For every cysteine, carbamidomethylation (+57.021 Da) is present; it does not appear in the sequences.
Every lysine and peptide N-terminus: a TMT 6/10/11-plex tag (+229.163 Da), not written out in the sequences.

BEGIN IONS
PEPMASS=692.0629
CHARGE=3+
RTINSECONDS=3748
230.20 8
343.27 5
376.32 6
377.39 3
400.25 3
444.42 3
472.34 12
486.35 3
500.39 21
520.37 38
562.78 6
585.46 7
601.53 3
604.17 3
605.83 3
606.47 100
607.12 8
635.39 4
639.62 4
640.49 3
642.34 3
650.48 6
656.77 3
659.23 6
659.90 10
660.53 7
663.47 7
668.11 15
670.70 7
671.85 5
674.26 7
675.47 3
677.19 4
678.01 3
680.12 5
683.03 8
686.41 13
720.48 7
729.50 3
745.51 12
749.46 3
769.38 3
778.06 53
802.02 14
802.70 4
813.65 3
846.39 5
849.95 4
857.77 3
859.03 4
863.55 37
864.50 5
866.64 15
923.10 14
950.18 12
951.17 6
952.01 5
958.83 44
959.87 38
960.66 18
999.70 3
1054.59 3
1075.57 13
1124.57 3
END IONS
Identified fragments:
y1	376.32
y3	520.37
y4	635.39
y5	749.46
y6	863.55
y8	1075.57
y10^2+	745.51
y11^2+	802.02
y12^2+	866.64
b1	343.27
b2	472.34
b3	585.46
b5	999.70
b5^2+	500.39
b7^2+	606.47
b8^2+	663.47
b9^2+	720.48
b10^2+	778.06
b12^2+	849.95
a2	444.42
prec-H2O^3+	686.41
y6 isotope	864.50
Candidate: LELGKPDNNDGSK 99%
Calculated mass: 2073.1675 Da
Cleavages seen: 9 of 12
Protein: E3 ubiquitin-protein ligase UBR5 (UBR5, O95071)
Residues: 79-91
Taxon: Homo sapiens
Stretches of unproven order: G4-K5, P6-D7, G11-S12

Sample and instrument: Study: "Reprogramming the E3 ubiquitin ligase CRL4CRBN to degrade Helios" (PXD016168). The biological material was derived from Homo sapiens. Experimental condition: run type: fraction series; strain: Jurkat; material: cells; health: T-cell acute lymphoblastic leukemia cell line; time: 4 hours; tmt channels: vehicle (DMSO) x3, ALV1 1 µM, ALV2 1 µM; fraction: 12. Digestion of the proteins employed trypsin. The fragmentation method was CID, and the measurements were made on Orbitrap Fusion Lumos. Low-resolution MS/MS; allow 0.5 m/z on fragment masses.